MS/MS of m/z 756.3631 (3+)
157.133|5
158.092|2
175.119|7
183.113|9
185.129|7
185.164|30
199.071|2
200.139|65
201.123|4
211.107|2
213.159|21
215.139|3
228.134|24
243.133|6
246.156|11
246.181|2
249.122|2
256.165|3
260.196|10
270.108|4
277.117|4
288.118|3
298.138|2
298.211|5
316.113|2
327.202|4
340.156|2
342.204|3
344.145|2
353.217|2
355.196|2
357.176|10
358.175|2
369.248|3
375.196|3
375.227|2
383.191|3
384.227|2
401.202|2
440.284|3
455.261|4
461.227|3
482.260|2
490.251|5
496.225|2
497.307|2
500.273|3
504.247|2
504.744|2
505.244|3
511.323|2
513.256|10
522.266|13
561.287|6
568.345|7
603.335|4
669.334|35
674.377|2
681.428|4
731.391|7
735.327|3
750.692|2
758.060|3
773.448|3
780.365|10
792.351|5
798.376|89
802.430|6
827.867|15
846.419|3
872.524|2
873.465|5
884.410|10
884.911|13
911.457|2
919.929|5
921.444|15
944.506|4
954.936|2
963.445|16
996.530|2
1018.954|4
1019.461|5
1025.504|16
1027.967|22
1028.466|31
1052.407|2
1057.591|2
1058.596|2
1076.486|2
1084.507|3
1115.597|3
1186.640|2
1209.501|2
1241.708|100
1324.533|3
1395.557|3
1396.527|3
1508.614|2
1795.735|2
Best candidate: VLESAIANAEH[+57.0215]NDGADIDDLK
Confidence: tentative
Competing matches: VLESAIANAEHND[+57.0215]GADIDDLK (speculative); VLESAIANAE[+57.0215]HNDGADIDDLK (speculative); VLESAIANAEHNDGAD[+57.0215]IDDLK (speculative)
The doubt is over which residue is modified.
Interpreted peaks (top candidate):
a2 185.16
b2 213.16
internal-AIA 256.17
y2 260.20
internal-ESA-H2O 270.11
internal-ESA 288.12
b3 342.20
internal-DID 344.15
internal-GADI 357.18
y3 375.23
internal-LESA 401.20
b5-H2O 482.26
y4 490.25
b5 500.27
y5 603.34
y13^2 735.33
parent-NH3^3 750.69
y14^2 792.35
y15^2 827.87
y8 846.42
y16^2 884.41
y16^2 isotope 884.91
y17^2 919.93
y18-NH3^2 954.94
y18^2 963.45
y19-H2O^2 1018.95
y19-NH3^2 1019.46
y19^2 1027.97
y19^2 isotope 1028.47
y20^2 1084.51

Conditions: Experimental condition: method: data-dependent acquisition. Peptides were produced with trypsin as the protease. MS2 fragmentation method: HCD.